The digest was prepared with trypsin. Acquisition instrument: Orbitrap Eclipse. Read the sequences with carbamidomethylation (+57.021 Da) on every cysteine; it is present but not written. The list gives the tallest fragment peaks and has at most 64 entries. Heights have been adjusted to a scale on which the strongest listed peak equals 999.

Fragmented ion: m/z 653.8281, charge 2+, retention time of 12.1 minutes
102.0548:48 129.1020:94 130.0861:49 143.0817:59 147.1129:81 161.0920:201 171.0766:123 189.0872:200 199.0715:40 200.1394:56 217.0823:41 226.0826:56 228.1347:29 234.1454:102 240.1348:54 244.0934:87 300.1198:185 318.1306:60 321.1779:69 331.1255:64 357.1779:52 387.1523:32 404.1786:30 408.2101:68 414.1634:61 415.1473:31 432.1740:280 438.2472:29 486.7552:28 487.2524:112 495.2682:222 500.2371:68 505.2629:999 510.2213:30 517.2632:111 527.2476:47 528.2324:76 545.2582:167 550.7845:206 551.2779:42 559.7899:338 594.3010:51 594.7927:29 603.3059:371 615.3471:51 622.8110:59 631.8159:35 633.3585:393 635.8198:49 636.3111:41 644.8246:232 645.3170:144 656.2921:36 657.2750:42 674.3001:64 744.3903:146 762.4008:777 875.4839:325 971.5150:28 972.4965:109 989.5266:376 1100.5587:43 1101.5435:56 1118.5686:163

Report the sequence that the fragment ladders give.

The precursor's neutral mass is 1305.642 Da, given m/z 653.8281 and charge 2+.

y ions, from the C-terminus, starting at water plus a proton (19.018):
y1 147.1129: +128.0951 = K
y2 234.1454: +87.0325 = S
y3 321.1779: +87.0325 = S
y4 408.2101: +87.0322 = S
y5 505.2629: +97.0528 = P
y6 633.3585: +128.0956 = K
y7 762.4008: +129.0423 = E
y8 875.4839: +113.0831 = L/I
y9 989.5266: +114.0427 = N
y10 1118.5686: +129.0420 = E
The gap from the last y ion to the whole peptide (MH+) is 188.08, which corresponds to possibly G + M, or S + T (order not shown)

b ions: N-terminus first, starting mass one proton (1.007):
b2 189.0872: +188.0799 = possibly G + M, or S + T (order not shown)
b3 318.1306: +129.0434 = E
b4 432.1740: +114.0434 = N
b5 545.2582: +113.0842 = L/I
b6 674.3001: +129.0419 = E

Together the steps give <gap 188.0799>ENLEKPSSSK, with each open stretch written as its mass. L stands for leucine or isoleucine, which have the same mass.

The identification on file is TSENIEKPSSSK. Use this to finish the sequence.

TS weighs 188.080, for the gap of 188.0799.
Total: 1305.641 Da calculated, 1305.642 Da from the precursor.

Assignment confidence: 99%
Ion assignments: y1 147.1129; y2 234.1454; y3 321.1779; y4 408.2101; y5 505.2629; y6 633.3585; y7 762.4008; y8 875.4839; y8^2 438.2472; y9 989.5266; y9^2 495.2682; y10 1118.5686; y10^2 559.7899; y11^2 603.3059; b2 189.0872; b3 318.1306; b4 432.1740; b5 545.2582; b6 674.3001; y1-H2O 129.1020; y1-NH3 130.0861; y5-H2O 487.2524; y6-H2O 615.3471; y7-H2O 744.3903; y9-H2O 971.5150; y9-NH3 972.4965; y9-NH3^2 486.7552; y10-H2O 1100.5587; y10-NH3 1101.5435; y10-H2O^2 550.7845; y10-NH3^2 551.2779; y11-H2O^2 594.3010; y11-NH3^2 594.7927; b2-H2O 171.0766; b3-H2O 300.1198; b4-H2O 414.1634; b4-NH3 415.1473; b5-H2O 527.2476; b5-NH3 528.2324; b6-H2O 656.2921; b6-NH3 657.2750; a2 161.0920; a4 404.1786; a5 517.2632; parent-H2O^2 644.8246; parent-NH3^2 645.3170; internal-SE-H2O 199.0715; internal-NI-CO 200.1394; internal-SE 217.0823; internal-EN-H2O 226.0826; internal-NI 228.1347; internal-EN 244.0934; internal-SEN 331.1255; internal-ENI 357.1779; E immonium 102.0548